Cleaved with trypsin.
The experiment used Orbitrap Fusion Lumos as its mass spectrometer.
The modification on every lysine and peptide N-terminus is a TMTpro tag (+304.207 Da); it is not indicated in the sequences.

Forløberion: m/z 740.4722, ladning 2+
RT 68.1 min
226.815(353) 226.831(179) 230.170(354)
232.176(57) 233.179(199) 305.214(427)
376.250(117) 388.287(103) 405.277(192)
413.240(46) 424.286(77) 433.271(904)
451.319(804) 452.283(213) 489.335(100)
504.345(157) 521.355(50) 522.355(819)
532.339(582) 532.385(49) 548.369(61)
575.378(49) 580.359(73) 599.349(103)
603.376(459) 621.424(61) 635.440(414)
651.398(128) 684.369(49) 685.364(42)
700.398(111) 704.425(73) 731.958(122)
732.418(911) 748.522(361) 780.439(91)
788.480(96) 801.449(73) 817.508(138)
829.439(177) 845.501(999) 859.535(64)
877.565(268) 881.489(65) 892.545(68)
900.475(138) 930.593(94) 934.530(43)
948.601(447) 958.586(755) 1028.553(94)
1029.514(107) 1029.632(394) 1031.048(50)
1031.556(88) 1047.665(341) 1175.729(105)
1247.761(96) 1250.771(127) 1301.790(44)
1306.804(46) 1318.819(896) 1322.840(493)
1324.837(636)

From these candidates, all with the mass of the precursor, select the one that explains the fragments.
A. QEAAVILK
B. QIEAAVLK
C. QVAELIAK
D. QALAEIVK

C. Tally of matched b and y ions: 4 for A, 4 for B, 14 for C and 4 for D.

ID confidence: 0.99
What each peak is:
- 305.21: cleaved tag
- 405.28: a(1)
- 413.24: internal VAEL
- 433.27: b(1)
- 451.32: y(1)
- 504.35: a(2)
- 522.36: y(2)
- 532.34: b(2)
- 575.38: a(3)
- 603.38: b(3)
- 635.44: y(3)
- 704.43: a(4)
- 731.96: prec-NH3(2+)
- 732.42: b(4)
- 748.52: y(4)
- 817.51: a(5)
- 845.50: b(5)
- 877.57: y(5)
- 930.59: y(6)-H2O
- 948.60: y(6)
- 958.59: b(6)
- 1029.63: b(7)
- 1047.67: y(7)